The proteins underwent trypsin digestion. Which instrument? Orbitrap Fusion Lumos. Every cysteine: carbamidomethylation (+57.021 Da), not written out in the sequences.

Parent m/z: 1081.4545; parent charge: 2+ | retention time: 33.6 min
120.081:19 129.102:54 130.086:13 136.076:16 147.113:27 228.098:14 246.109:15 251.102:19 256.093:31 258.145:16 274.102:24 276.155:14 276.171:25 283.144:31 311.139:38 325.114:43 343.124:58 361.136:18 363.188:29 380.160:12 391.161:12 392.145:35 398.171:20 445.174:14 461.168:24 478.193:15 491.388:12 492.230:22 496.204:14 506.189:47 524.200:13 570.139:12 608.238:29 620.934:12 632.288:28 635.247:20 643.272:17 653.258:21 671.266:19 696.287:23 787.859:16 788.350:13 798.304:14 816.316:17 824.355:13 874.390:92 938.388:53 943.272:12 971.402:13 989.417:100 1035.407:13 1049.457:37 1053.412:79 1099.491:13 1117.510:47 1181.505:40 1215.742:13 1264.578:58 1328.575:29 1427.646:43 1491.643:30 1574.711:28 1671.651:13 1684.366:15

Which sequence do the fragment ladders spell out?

For the precursor at m/z 1081.4545 in charge state 2+, the neutral mass is 2160.894 Da.

In the y series, reading runs from the C-terminus and begins at water plus a proton (19.018):
y1 147.113: +128.095 = K
y2 276.155: +129.042 = E
y3 363.188: +87.033 = S
y4 492.230: +129.042 = E
y6 696.287: +204.057 = a gap that may be G + M(+15.99) (this step gives no order)
y7 824.355: +128.068 = Q
y8 938.388: +114.033 = N
y9 1053.412: +115.024 = a mass that would fit D
y10 1181.505: +128.093 = K
y11 1328.575: +147.070 = F
y12 1491.643: +163.068 = Y
Interval from the last y ion to the full peptide (MH+): 670.26 = residues left unassigned

Take a proton (1.007) as the start and read the b series from the N-terminus:
b? 274.102: +273.095 = a gap that may be C(+57.02) + L/I, or S + W (this step gives no order)
b? 361.136: +87.034 = S
b? 524.200: +163.064 = Y
b? 671.266: +147.066 = F

Sequence with mass gaps: <gap 273.095>SYFYFK<gap 115.024>NQ<gap 204.057>ESEK.

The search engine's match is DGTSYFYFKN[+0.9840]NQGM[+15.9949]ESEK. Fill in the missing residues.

DGT accounts for the 273.095 gap (calc. 273.096).
N[+0.9840] accounts for the 115.024 gap (calc. 115.027).
GM[+15.9949] accounts for the 204.057 gap (calc. 204.057).
Whole peptide: calculated 2160.895 Da, measured 2160.894.

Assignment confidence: 0.95
Peak labels: 147.113 is y1; 276.155 is y2; 363.188 is y3; 492.230 is y4; 696.287 is y6; 824.355 is y7; 938.388 is y8; 1053.412 is y9; 1181.505 is y10; 1328.575 is y11; 1491.643 is y12; 274.102 is b3; 361.136 is b4; 524.200 is b5; 671.266 is b6; 129.102 is y1-H2O; 130.086 is y1-NH3; 258.145 is y2-H2O; 632.288 is y6-CH4SO; 874.390 is y8-CH4SO; 989.417 is y9-CH4SO; 1035.407 is y9-H2O; 1117.510 is y10-CH4SO; 1264.578 is y11-CH4SO; 1427.646 is y12-CH4SO; 1574.711 is y13-CH4SO; 256.093 is b3-H2O; 343.124 is b4-H2O; 506.189 is b5-H2O; 653.258 is b6-H2O; 816.316 is b7-H2O; 246.109 is a3; 496.204 is a5; 643.272 is a6; 1049.457 is precursor-CH4SO^2; 251.102 is SY internal; 276.171 is FK internal; 283.144 is YF-CO internal; 311.139 is YF internal; 380.160 is SYF-H2O internal; 398.171 is SYF internal; 120.081 is imm F; 136.076 is imm Y